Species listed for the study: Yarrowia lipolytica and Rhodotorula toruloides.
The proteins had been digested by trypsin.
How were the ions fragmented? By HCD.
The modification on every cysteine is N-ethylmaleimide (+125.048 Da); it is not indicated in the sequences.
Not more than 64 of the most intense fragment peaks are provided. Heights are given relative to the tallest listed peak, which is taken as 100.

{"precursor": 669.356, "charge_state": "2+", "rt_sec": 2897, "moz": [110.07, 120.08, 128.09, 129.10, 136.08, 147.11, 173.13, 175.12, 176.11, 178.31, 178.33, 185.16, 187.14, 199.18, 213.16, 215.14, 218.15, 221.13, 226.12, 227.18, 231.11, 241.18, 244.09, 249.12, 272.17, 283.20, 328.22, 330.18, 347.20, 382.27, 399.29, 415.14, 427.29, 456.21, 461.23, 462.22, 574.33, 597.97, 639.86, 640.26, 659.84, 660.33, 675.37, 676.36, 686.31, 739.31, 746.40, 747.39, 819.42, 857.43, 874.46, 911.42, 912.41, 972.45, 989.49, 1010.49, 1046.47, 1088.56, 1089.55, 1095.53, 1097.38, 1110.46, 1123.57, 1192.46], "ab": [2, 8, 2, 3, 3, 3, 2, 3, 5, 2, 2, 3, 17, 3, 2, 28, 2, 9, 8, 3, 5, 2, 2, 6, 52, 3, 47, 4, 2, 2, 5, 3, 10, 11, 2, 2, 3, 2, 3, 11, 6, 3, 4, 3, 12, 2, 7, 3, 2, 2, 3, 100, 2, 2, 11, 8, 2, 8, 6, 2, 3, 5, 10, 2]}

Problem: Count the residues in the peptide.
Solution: Residues: 12.

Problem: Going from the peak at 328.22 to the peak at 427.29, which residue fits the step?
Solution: Gap 99.07: valine (V), residue mass 99.07.

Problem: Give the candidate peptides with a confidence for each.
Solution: TILVPQPSDDPR, 0.99

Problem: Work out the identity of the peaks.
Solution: y(8)+ 911.42, y(2)+ 272.17, b(3)+ 328.22, b(2)+ 215.14, a(2)+ 187.14, y(6)+ 686.31, internal PQPSDD 640.26, y(8)++ 456.21, y(10)+ 1123.57, b(4)+ 427.29, internal PQ 226.12, y(9)+ 1010.49, a(4)+ 399.29, internal LV-CO 185.16, internal IL-CO 199.18, y(1)+ 175.12, internal PSDD 415.14, internal IL 227.18, internal LV 213.16

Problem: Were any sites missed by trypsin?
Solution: None were missed.

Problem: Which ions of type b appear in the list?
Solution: b2, b3 and b4.

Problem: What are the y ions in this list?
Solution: y1, y2, y6, y8, y9 and y10.